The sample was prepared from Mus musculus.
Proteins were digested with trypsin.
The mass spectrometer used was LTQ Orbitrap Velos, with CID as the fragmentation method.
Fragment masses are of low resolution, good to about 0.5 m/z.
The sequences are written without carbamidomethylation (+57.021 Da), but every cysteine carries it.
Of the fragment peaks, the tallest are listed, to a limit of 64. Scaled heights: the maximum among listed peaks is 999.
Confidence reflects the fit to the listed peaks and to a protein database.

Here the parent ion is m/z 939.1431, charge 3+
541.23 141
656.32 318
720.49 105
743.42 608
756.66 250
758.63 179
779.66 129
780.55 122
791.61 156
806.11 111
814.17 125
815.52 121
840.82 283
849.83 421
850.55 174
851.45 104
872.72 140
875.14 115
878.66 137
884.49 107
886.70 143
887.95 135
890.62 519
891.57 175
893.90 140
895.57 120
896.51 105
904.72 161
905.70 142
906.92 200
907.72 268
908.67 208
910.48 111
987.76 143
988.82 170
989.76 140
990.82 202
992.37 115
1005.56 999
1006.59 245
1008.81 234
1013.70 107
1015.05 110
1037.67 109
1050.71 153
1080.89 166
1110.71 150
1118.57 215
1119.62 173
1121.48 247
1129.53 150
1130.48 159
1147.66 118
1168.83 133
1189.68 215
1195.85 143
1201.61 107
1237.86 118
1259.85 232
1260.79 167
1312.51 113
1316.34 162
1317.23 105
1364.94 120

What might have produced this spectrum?
IPVIENLGATLDQFDAIDFSDNEIR[Label:13C(6)15N(4)]
Assignment confidence: 99%

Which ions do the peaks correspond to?
541.23,y4
656.32,y5
743.42,y6
756.66,b14^2+
779.66,b7
814.17,b15^2+
849.83,b16^2+
890.62,y7
891.57,y7 isotope
904.72,y15^2+
907.72,b9
990.82,y17^2+
1005.56,y8
1006.59,y8 isotope
1008.81,b10
1080.89,b20^2+
1118.57,y9
1119.62,y9 isotope
1189.68,y10
1259.85,b23^2+
1316.34,b24^2+
1364.94,b13

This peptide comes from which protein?
U2 small nuclear ribonucleoprotein A' (Snrpa1, P57784), residues 31 to 55; it is shared, with other genes numbering 1.

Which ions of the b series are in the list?
b7, b9, b10, b13, b14, b15, b16, b20, b23 and b24.

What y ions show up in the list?
y4, y5, y6, y7, y8, y9, y10, y15 and y17.

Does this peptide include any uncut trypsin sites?
No missed cleavages.